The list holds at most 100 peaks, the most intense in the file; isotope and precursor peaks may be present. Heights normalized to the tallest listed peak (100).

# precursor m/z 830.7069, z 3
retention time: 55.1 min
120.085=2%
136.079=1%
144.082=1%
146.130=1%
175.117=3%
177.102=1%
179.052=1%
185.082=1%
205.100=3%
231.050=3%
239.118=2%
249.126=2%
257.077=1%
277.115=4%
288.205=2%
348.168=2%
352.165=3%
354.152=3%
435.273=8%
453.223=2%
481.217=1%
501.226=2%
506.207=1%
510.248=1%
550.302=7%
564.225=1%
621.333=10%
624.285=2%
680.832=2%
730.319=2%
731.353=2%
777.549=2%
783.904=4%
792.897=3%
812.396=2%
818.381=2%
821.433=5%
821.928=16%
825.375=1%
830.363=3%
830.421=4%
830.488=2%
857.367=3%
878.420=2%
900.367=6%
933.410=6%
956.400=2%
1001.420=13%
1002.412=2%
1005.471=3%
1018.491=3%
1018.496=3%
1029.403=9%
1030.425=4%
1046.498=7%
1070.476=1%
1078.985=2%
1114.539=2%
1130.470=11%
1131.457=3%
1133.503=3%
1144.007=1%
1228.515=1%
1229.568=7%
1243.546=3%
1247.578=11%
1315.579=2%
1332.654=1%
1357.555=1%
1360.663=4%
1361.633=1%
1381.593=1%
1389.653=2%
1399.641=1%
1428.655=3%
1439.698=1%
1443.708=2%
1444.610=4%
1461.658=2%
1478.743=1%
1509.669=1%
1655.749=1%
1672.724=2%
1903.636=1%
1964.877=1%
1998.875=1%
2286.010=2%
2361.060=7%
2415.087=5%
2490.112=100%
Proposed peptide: GFFEVTHDISNLTC(gsh)ADFLR
Probability: 90%
Monoisotopic mass: 2489.0991 Da
Error: -0.1 ppm
Intensity explained: 60%
Bond coverage: 14 of 18
Precursor neutral mass: 2489.099 Da
Fragment annotation: [(175.117, "y1"), (288.205, "y2"), (435.273, "y3"), (550.302, "y4"), (621.333, "y5"), (1029.403, "y6"), (1130.470, "y7"), (1243.546, "y8"), (1444.610, "y10"), (1672.724, "y12"), (1005.471, "y15++"), (2286.010, "y17"), (205.100, "b2"), (352.165, "b3"), (481.217, "b4"), (818.381, "b7"), (933.410, "b8"), (1046.498, "b9"), (1247.578, "b11"), (624.285, "b11++"), (1360.663, "b12"), (680.832, "b12++"), (731.353, "b13++"), (506.207, "y6-H2O++"), (2415.087, "y18-H2O"), (1229.568, "b11-H2O"), (1443.708, "b13-H2O"), (177.102, "a2"), (1018.496, "a9"), (1332.654, "a12"), (2490.112, "parent")]

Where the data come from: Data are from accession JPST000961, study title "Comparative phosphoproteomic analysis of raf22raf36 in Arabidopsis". The biological source of the sample is Arabidopsis thaliana. Peptides were produced with trypsin as the protease. The instrument was TripleTOF 5600.